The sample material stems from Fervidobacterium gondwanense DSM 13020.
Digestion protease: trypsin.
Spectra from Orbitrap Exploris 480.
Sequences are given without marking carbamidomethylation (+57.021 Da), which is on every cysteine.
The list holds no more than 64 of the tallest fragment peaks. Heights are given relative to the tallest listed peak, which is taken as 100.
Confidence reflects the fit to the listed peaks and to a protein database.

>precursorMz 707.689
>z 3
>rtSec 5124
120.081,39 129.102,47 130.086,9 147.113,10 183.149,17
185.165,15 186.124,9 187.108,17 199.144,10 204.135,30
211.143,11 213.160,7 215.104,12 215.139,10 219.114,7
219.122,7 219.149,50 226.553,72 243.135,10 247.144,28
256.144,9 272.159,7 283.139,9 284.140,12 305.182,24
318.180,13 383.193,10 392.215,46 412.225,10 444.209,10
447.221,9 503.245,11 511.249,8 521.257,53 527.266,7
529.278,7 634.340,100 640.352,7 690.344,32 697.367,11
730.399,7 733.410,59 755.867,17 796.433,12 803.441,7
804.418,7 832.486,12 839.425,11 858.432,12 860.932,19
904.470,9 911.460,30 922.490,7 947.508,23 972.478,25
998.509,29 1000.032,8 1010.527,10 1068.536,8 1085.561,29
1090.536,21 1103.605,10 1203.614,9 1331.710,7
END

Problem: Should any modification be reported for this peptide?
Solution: No modifications to list.

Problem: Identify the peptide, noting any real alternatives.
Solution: EGLTPIFCIGETLEEREK
Assignment confidence: secure

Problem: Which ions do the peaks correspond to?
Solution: 147.113 is y1, 690.344 is y5, 803.441 is y6, 904.470 is y7, 1090.536 is y9, 1203.614 is y10, 755.867 is y12(2+), 860.932 is y14(2+), 911.460 is y15(2+), 129.102 is y1-H2O, 130.086 is y1-NH3, 383.193 is b4-H2O, 272.159 is a3, 120.081 is imm F

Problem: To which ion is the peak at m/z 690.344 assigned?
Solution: At m/z 690.344 the ion is y5, which denotes the last 5 residues (EEREK), charge 1+.

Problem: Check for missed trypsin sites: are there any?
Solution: missed=1; after R16.

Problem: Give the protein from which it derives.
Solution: Triosephosphate isomerase (tpiA, A0A1M7T648), residues 108 to 125.